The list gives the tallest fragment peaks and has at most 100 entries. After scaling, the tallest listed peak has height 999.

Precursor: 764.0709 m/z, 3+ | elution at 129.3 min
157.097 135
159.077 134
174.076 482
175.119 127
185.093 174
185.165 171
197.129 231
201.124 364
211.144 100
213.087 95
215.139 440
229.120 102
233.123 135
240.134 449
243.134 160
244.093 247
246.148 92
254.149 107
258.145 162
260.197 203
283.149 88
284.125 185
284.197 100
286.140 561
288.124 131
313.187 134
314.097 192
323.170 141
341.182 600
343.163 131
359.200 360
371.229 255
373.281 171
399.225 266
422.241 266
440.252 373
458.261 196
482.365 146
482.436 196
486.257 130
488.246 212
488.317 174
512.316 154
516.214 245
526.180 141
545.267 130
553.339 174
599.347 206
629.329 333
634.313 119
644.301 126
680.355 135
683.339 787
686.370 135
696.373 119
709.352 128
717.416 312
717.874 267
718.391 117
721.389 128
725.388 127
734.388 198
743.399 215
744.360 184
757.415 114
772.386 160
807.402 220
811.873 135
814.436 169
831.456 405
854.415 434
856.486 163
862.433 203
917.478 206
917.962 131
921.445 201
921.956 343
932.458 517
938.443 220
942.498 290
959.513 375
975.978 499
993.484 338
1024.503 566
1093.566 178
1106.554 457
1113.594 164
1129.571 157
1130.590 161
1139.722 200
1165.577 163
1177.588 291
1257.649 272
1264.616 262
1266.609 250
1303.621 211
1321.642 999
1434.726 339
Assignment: ASVTVLGDILGSAM[Oxidation]QNTQDLLK
Certainty: high, 99%
Not ruled out: none close
Modified residues: oxidation on M14
Calculated monoisotopic mass: 2289.1886 Da
Precursor error: +1.0 ppm
Share of listed intensity explained: 40%
Cleavages seen: 14 of 21
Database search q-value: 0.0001
Observed mass: 2289.191 Da
Stretches of unproven order: A1-S2, T4-V5, L6-D8, T17-D19, L21-K22
Fragment assignments: 159.077 (b2), 240.134 (b3-H2O), 258.145 (b3), 260.197 (y2), 284.197 (internal-ILG), 286.140 (internal-LGD), 341.182 (b4-H2O), 371.229 (internal-TVLG), 373.281 (y3), 399.225 (internal-LGDI), 440.252 (b5-H2O), 458.261 (b5), 545.267 (y9-NH3++), 553.339 (b6-H2O), 599.347 (y5-NH3), 709.352 (y13-NH3++), 717.416 (y6), 717.874 (y13++), 725.388 (b8-H2O), 743.399 (b8), 814.436 (y7-NH3), 831.456 (y7), 856.486 (b9), 942.498 (y8-NH3), 959.513 (y8), 1106.554 (y9), 1113.594 (y10-CH4SO), 1177.588 (y10), 1257.649 (y12-CH4SO), 1264.616 (y11), 1303.621 (y12-H2O), 1321.642 (y12), 1434.726 (y13)

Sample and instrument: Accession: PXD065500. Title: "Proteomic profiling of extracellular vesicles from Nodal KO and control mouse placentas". The sample derives from Mus musculus. EVs from digested placenta isolated by size exclusion chromatography; proteins stacked in SDS-PAGE gel band, reduced, alkylated, trypsin digested; nanoLC EASY-Spray C18, 3 h gradient, Orbitrap Fusion, HCD. Sample details: material: placental extracellular vesicles; time: embryonic day 10.5; extract: size exclusion chromatography EVs, gel band. Proteins were proteolysed with trypsin. Instrument used: Orbitrap Fusion.